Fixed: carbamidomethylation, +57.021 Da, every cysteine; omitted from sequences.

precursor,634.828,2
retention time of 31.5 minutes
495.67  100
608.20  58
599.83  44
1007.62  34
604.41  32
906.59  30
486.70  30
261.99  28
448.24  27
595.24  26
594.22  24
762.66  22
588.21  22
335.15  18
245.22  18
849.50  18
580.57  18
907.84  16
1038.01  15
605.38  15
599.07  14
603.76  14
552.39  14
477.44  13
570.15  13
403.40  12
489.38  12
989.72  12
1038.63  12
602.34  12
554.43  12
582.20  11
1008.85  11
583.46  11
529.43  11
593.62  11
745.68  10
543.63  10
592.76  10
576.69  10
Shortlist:
- FNTGSGTGVITSK (prob. 99%)
PTMs: none
Formula: C54H89N15O20
Theoretical neutral mass: 1267.6408 Da
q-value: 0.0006
Residues whose order the peaks leave open: F1-N2, G6-T7, G8-V9, I10-K13
Matched peaks: 245.22 [b2-NH3+], 261.99 [b2+], 335.15 [y3+ or a3+], 448.24 [y4+], 489.38 [b5-H2O+], 529.43 [y5-H2O+], 604.41 [y6+], 605.38 [y6+ isotope], 762.66 [y8+], 849.50 [y9+], 906.59 [y10+], 1007.62 [y11+]

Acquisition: The sample was taken from Gallus gallus. Experimental condition: strain: Lohmann Tradition laying hens; material: egg vitelline membrane; time: 28 days storage; treatment: storage at 20 °C. Peptides were generated by digestion with trypsin. The spectra were recorded on LTQ Orbitrap Velos. Fragments were measured at unit resolution, so match them within 0.5 m/z.